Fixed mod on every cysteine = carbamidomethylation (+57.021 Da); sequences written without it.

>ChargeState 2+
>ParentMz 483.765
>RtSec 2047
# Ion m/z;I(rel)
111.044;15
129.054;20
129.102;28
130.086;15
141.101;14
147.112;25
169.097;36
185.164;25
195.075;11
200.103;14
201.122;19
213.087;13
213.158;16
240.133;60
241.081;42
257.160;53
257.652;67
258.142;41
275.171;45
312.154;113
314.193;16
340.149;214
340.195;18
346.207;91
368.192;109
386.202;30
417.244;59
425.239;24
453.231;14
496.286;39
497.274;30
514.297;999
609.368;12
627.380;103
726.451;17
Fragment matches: 147.11 (y1 +K) | 275.17 (y2 +Q) | 346.21 (y3 +A) | 417.24 (y4 +A) | 514.30 (y5 +P) | 257.65 (y5(2+)) | 627.38 (y6 +L) | 314.19 (y6(2+)) | 726.45 (y7 +V) | 241.08 (b2 +(pyro)-QE) | 340.15 (b3 +V) | 453.23 (b4 +L) | 129.10 (y1-H2O) | 130.09 (y1-NH3) | 257.16 (y2-H2O) | 258.14 (y2-NH3) | 497.27 (y5-NH3) | 213.09 (a2) | 312.15 (a3) | 425.24 (a4) | 141.10 (internal PA-CO) | 169.10 (internal PA) | 185.16 (internal VL-CO) | 200.10 (internal AQ) | 213.16 (internal VL) | 240.13 (internal PAA) | 368.19 (internal PAAQ)
Best candidate: (pyro)-QEVLPAAQK (very strong, 99%)
PTMs: cyclisation to pyroglutamate on the N-terminus; Molecular formula: C43H71N11O14; Explained intensity: 93%; Organism: Homo sapiens; Residues the ladder does not order: Q1-E2

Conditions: Source species: Homo sapiens. Protein cleavage by trypsin. Fragmentation by HCD.